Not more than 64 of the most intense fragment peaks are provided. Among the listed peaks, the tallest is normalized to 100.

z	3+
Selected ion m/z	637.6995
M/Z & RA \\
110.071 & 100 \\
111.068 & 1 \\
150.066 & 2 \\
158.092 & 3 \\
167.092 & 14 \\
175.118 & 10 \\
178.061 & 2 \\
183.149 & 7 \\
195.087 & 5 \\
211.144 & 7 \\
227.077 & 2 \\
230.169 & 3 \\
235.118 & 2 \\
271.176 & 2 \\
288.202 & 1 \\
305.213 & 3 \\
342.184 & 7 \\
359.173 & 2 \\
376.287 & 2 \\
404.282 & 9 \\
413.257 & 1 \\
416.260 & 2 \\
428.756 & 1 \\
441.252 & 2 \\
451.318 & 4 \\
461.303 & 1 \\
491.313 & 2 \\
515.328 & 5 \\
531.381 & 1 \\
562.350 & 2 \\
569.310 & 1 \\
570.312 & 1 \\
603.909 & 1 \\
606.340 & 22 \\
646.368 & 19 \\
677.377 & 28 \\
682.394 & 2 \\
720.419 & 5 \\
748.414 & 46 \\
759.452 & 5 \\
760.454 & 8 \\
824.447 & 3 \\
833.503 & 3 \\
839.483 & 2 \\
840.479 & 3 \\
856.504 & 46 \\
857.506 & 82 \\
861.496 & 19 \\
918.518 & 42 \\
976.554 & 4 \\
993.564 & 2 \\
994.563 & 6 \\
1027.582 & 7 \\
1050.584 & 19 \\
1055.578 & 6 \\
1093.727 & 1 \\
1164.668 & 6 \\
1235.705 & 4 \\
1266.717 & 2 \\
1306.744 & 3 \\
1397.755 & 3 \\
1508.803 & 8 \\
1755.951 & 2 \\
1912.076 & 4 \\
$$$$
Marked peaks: y1 at 175.118; y2 at 288.202; y3 at 416.260; y4 at 515.328; y5 at 646.368; y6 at 759.452; y7 at 856.504; y7++ at 428.756; y8 at 993.564; y9 at 1050.584; b1 at 404.282; b2 at 491.313; b3 at 606.340; b4 at 677.377; b5 at 748.414; b6 at 861.496; b7 at 918.518; b8 at 1055.578; y1-NH3 at 158.092; y2-NH3 at 271.176; y7-NH3 at 839.483; a1 at 376.287; a5 at 720.419; a6 at 833.503; a8 at 1027.582; internal GH-CO at 167.092; internal PL-CO at 183.149; internal GH at 195.087; internal PL at 211.144; internal HP at 235.118; internal PLM at 342.184; internal MVQ at 359.173; internal PLMV at 441.252; internal PLMVQ at 569.310; internal PLMVQL at 682.394; imm H at 110.071; cleaved tag at 305.213
Putative peptide: [TMTpro]-VSDAALGHPLMVQLR
Probability: 99%
Mods: a TMTpro tag on the N-terminus
Formula: C78[13C]7H144N22[15N]2O23S
Share of listed intensity explained: 74%
Precursor neutral mass: 1910.077 Da
Order not shown by the fragments: none

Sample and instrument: For digestion, trypsin was used. Spectrometer: Orbitrap Exploris 480. Fragments with a clear isotope pattern were recalculated as singly charged ions.